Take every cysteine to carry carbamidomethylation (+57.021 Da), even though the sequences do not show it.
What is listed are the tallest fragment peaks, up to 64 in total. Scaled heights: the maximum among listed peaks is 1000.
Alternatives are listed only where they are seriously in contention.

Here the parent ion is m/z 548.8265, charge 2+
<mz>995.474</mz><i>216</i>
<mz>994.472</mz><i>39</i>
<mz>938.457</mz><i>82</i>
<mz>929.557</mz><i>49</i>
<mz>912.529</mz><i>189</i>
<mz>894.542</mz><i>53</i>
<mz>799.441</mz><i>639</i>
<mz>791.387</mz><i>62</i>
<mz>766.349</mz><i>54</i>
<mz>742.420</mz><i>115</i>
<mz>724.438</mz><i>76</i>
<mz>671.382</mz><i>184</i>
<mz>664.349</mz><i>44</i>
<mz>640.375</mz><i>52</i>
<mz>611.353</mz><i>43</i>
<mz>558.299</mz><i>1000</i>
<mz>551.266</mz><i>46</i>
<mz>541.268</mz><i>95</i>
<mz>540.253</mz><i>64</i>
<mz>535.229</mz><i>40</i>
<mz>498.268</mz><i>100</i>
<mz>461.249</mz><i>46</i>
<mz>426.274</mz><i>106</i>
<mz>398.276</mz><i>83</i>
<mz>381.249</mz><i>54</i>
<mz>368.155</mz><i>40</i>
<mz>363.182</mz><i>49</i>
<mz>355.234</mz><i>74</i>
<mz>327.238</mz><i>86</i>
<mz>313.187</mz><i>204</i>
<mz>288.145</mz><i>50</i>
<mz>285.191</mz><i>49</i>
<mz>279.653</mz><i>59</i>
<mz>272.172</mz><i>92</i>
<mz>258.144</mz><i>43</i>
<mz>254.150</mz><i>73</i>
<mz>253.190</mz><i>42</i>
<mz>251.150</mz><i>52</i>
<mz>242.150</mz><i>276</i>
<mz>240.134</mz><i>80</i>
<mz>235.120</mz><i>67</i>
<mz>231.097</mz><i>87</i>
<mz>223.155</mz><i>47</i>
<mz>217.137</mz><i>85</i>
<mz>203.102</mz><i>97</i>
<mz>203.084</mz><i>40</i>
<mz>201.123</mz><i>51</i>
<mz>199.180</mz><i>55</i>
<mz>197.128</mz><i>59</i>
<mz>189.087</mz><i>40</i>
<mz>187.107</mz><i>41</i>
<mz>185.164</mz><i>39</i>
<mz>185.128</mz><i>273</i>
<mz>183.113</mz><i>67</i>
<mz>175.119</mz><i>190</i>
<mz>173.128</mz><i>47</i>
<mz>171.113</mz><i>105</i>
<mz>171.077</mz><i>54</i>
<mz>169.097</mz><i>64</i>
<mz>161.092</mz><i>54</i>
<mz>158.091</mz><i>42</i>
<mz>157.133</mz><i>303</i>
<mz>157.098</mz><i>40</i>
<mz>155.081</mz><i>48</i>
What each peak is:
m/z 157.13: a2
m/z 158.09: y1-NH3
m/z 169.10: int(PA)
m/z 171.11: int(IG)
m/z 175.12: y1
m/z 185.13: b2
m/z 240.13: int(PAA)
m/z 242.15: int(IGA)
m/z 279.65: y6(2+)
m/z 327.24: a4
m/z 355.23: b4
m/z 398.28: a5
m/z 426.27: b5
m/z 461.25: y5
m/z 541.27: y6-NH3
m/z 558.30: y6
m/z 671.38: y7
m/z 742.42: y8
m/z 799.44: y9
m/z 912.53: y10
Possible sequences:
* ALIGALPAASGR (99%)
Formula: C48H85N15O14; Precursor error: -1.5 ppm; Share of listed intensity explained: 59%; Bonds covered: 7 of 11; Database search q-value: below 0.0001; Source protein: Zinc import ATP-binding protein ZnuC (znuC, Q5LUR8); Residues: 50-61; Species: Ruegeria pomeroyi; Neutral mass: 1095.638 Da

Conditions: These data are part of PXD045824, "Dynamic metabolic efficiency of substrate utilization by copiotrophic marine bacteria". The study's record names Alteromonas macleodii and Ruegeria pomeroyi DSS-3. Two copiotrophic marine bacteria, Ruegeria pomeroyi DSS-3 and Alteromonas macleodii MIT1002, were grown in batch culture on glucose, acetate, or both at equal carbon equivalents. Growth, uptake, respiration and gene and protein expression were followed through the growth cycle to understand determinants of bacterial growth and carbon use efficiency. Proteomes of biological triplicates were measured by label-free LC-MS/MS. The sample: strain: DSS-3; material: cells; medium: acetate. Proteins were proteolysed with trypsin. The peptides were measured on Orbitrap Fusion.